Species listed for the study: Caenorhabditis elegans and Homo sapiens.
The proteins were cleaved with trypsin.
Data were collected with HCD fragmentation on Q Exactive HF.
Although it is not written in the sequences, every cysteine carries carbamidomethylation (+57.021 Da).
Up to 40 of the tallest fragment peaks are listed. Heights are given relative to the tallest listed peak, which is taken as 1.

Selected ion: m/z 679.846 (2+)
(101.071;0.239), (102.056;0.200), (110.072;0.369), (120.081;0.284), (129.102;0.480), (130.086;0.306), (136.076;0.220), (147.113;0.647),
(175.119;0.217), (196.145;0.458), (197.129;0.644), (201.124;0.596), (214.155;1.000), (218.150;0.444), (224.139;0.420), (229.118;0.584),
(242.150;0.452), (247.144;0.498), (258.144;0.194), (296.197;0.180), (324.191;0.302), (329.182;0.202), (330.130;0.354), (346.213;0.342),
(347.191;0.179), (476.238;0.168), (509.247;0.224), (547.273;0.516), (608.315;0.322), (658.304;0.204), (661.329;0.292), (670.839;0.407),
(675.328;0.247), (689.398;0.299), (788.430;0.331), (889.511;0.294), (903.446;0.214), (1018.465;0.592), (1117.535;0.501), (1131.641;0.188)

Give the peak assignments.
mz,ion
147.113,y1
218.150,y2
347.191,y3
476.238,y4
547.273,y5
675.328,y6
788.430,y7
903.446,y8
1018.465,y9
1117.535,y10
242.150,b2
129.102,y1-18
130.086,y1-17
201.124,y2-17
329.182,y3-18
658.304,y6-17
224.139,b2-18
324.191,b3-17
101.071,a1
214.155,a2
670.839,precursor-18(2+)
229.118,int DL
330.130,int VDD
102.056,imm. E

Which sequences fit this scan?
QLVDDLQAEEAK (0.99)

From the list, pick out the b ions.
b2.